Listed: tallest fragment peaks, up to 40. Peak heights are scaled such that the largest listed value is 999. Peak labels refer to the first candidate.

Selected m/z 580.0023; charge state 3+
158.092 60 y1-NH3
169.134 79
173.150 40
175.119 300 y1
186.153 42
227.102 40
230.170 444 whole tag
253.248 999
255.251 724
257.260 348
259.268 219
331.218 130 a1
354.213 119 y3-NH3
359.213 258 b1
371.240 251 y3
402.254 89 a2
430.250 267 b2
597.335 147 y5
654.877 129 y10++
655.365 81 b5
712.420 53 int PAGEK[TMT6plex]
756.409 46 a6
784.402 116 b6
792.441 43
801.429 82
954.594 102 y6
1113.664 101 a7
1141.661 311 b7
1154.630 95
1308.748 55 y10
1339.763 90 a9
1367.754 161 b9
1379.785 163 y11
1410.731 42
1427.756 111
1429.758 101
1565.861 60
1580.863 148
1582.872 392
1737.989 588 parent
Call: [TMT6plex]-EAPAGEK[TMT6plex]PEPVR, 0.99
Modified residues: a TMT 6/10/11-plex tag on the N-terminus and a TMT 6/10/11-plex tag on K7; Calculated monoisotopic mass: 1736.9827 Da; Mass error: +1.4 ppm; Bond coverage: 7 of 11; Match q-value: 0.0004; Source protein: 40S ribosomal protein S15-4 (KIW84_061584, A0A9D4W5F4); Organism: Pisum sativum; Precursor neutral mass: 1736.985 Da

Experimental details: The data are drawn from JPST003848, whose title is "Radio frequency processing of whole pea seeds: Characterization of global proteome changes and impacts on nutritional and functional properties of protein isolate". Material from Lathyrus oleraceus subsp. oleraceus was analysed. Experimental condition: material: seed protein isolate. Digestion enzyme: trypsin. The instrument was Q Exactive.